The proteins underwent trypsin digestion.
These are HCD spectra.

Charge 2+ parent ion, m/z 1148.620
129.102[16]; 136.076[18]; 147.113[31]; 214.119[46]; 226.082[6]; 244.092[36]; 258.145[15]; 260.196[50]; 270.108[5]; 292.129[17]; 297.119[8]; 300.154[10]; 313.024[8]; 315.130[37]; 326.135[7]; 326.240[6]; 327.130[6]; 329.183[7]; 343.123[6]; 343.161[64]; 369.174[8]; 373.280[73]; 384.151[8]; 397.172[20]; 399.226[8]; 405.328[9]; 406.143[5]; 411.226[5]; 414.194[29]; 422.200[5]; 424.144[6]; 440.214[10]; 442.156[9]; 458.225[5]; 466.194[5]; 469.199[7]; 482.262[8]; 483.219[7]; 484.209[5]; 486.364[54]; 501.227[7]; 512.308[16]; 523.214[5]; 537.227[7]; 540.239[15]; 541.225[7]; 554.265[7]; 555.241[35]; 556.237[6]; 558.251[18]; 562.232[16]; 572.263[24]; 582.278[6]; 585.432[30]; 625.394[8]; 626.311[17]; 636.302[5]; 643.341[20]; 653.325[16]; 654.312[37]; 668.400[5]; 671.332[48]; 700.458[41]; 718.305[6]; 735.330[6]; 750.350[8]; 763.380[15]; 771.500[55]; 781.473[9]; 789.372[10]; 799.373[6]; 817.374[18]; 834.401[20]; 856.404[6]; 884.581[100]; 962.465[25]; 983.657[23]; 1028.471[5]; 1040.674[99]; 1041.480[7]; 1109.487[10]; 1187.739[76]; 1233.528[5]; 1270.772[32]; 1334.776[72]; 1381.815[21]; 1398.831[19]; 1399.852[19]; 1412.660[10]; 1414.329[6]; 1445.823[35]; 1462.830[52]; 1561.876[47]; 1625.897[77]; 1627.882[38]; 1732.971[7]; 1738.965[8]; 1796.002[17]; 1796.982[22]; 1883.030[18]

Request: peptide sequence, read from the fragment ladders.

Precursor (2+) at m/z 1148.620: neutral mass 2295.225 Da.

y ions: C-terminus first, starting mass water plus a proton (19.018):
y1 147.113: +128.095 = K
y2 260.196: +113.083 = L/I
y3 373.280: +113.084 = L/I
y4 486.364: +113.084 = L/I
y5 585.432: +99.068 = V
y6 700.458: +115.026 = D
y7 771.500: +71.042 = A
y8 884.581: +113.081 = L/I
y9 983.657: +99.076 = V
y10 1040.674: +57.017 = G
y11 1187.739: +147.065 = F
y12 1334.776: +147.037 = M(+15.99)
y13 1462.830: +128.054 = Q
y14 1625.897: +163.067 = Y
y15 1738.965: +113.068 = L/I
y16 1796.002: +57.037 = G
y17 1883.030: +87.028 = S
Beyond the last y ion, up to the whole peptide (MH+): 413.20 = an unread stretch

Reading from the N-terminal end, the b series starts at a proton (1.007):
b2 214.119: +213.112 = possibly G + R, or N + V (order not shown)
b3 343.161: +129.042 = E
b4 414.194: +71.033 = A
b5 501.227: +87.033 = S
b6 558.251: +57.024 = G
b7 671.332: +113.081 = L/I
b8 834.401: +163.069 = Y
b9 962.465: +128.064 = Q
b10 1109.487: +147.022 = M(+15.99)
b ion 1412.660: +303.173 = possibly F + R (order not shown)

So far the sequence reads [213.112 Da]EASGLYQM(ox)FGVLADVLLLK, with masses in place of the unread parts. Read L as L or I.

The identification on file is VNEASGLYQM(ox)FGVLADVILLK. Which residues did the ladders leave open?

- VN: calculated 213.111, observed 213.112
The whole peptide comes to 2295.218 Da, against 2295.225 measured.

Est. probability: 98%
Fragment annotation: 147.113 = y1, 260.196 = y2, 373.280 = y3, 486.364 = y4, 585.432 = y5, 700.458 = y6, 771.500 = y7, 884.581 = y8, 983.657 = y9, 1040.674 = y10, 1187.739 = y11, 1334.776 = y12, 1462.830 = y13, 1625.897 = y14, 1738.965 = y15, 1796.002 = y16, 1883.030 = y17, 214.119 = b2, 343.161 = b3, 414.194 = b4, 501.227 = b5, 558.251 = b6, 671.332 = b7, 834.401 = b8, 962.465 = b9, 1109.487 = b10, 1412.660 = b13, 129.102 = y1-H2O, 1270.772 = y12-CH4SO, 1398.831 = y13-CH4SO, 1445.823 = y13-NH3, 326.135 = b3-NH3, 397.172 = b4-NH3, 483.219 = b5-H2O, 484.209 = b5-NH3, 540.239 = b6-H2O, 541.225 = b6-NH3, 653.325 = b7-H2O, 654.312 = b7-NH3, 817.374 = b8-NH3, 643.341 = a7, 226.082 = internal NE-H2O, 244.092 = internal NE, 258.145 = internal SGL, 292.129 = internal YQ, 297.119 = internal NEA-H2O, 300.154 = internal LAD, 315.130 = internal NEA, 329.183 = internal ASGL, 399.226 = internal VLAD, 136.076 = immonium Y